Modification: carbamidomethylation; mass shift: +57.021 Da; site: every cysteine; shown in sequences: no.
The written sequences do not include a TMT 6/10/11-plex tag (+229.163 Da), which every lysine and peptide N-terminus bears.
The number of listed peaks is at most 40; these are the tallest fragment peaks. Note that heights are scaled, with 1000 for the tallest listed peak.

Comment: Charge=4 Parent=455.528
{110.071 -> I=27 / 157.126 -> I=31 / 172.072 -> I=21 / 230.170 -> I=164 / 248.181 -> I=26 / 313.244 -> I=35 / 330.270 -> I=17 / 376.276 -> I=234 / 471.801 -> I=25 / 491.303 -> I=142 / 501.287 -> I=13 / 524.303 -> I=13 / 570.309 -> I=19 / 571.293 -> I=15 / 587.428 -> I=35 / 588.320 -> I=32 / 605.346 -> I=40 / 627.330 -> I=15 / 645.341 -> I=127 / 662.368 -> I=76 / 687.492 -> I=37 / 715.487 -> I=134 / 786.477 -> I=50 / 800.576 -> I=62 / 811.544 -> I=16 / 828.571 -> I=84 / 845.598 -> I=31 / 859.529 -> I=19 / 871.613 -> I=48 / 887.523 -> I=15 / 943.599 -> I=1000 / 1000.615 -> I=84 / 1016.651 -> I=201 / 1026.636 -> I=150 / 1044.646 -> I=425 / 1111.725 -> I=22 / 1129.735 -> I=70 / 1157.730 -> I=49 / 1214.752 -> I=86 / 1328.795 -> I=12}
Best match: KQLDTLGNDK (0.99)
PTMs: only the fixed ones
Elemental formula: C71[13C]12H142N17[15N]3O24
Calculated mass: 1818.0819 Da
Bonds covered: 9 of 9
From protein: Keratin, type II cytoskeletal 4 (KRT4, P19013)
Position in protein: 197-206
Ion assignments: int GN = 172.072 | cleaved tag = 230.170 | y1 = 376.276 | y2 = 491.303 | b1 = 587.428 | y3-NH3 = 588.320 | y3 = 605.346 | y4-NH3 = 645.341 | y4 = 662.368 | a2 = 687.492 | b2 = 715.487 | a3 = 800.576 | b3-NH3 = 811.544 | b3 = 828.571 | b4 = 943.599 | a5 = 1016.651 | b5-H2O = 1026.636 | b5 = 1044.646 | a6 = 1129.735 | b6 = 1157.730 | b7 = 1214.752 | b8 = 1328.795

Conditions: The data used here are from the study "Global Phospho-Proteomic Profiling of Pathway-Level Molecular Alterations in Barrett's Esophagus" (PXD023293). Species of origin: Homo sapiens. Recorded for this sample: material: esophageal biopsy; multiplexed: Barrett's esophagus, paired adjacent normal and non-Barrett's control biopsies. The sample was digested using trypsin. Tandem mass spectra were obtained on Q Exactive HF-X. Note that fragments of known charge are reported as if singly charged.